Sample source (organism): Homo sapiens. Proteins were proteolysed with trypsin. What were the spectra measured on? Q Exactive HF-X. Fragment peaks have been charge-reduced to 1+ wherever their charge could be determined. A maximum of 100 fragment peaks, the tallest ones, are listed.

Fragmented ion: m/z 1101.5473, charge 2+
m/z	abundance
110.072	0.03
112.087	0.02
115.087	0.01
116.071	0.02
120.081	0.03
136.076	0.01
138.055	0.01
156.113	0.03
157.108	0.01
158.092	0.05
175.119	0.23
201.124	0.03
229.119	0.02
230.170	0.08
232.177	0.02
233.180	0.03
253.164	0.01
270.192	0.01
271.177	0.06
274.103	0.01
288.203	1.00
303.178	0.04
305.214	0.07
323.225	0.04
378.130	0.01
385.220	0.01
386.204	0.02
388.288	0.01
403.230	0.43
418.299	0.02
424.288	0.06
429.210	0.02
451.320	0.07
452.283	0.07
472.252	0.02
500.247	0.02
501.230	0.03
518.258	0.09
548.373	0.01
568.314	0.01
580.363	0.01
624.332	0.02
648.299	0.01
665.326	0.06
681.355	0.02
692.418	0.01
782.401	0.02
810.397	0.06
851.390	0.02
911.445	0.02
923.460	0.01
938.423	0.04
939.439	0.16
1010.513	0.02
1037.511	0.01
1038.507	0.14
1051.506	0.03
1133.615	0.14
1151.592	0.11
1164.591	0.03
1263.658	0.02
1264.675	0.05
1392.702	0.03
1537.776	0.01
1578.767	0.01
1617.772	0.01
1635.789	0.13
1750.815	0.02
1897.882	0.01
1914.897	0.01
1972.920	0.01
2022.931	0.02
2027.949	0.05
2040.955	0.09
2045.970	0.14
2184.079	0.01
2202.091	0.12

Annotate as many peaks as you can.
175.119 (y1 +R), 288.203 (y2 +L), 403.230 (y3 +D), 518.258 (y4 +N[Deamidated]), 665.326 (y5 +F), 851.390 (y7 +GE), 938.423 (y8 +S), 1051.506 (y9 +I), 1164.591 (y10 +L), 1263.658 (y11 +V), 1392.702 (y12 +E), 1578.767 (y14 +GE), 1635.789 (y15 +G), 1750.815 (y16 +D), 452.283 (b1 +[TMTpro]-F), 624.332 (b3 +DG), 681.355 (b4 +G), 810.397 (b5 +E), 939.439 (b6 +E), 1038.507 (b7 +V), 1151.592 (b8 +L), 1264.675 (b9 +I), 1537.776 (b12 +SGE), 1914.897 (b15 +FN[Deamidated]D), 157.108 (y1-H2O), 158.092 (y1-NH3), 270.192 (y2-H2O), 271.177 (y2-NH3), 385.220 (y3-H2O), 386.204 (y3-NH3), 500.247 (y4-H2O), 501.230 (y4-NH3), 648.299 (y5-NH3), 1617.772 (y15-H2O), 1897.882 (b15-NH3), 424.288 (a1), 782.401 (a5), 911.445 (a6), 1010.513 (a7), 2202.091 (precursor), 201.124 (IS internal), 229.119 (EV internal), 274.103 (SGE internal), 378.130 (FN[Deamidated]D internal), 112.087 (R-NH3 immonium), 120.081 (F immonium), 305.214 (tag ion)

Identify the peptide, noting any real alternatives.
- [TMTpro]-FDGGEEVLISGEFN[Deamidated]DLR | 0.99

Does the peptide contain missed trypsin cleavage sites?
No missed cleavages.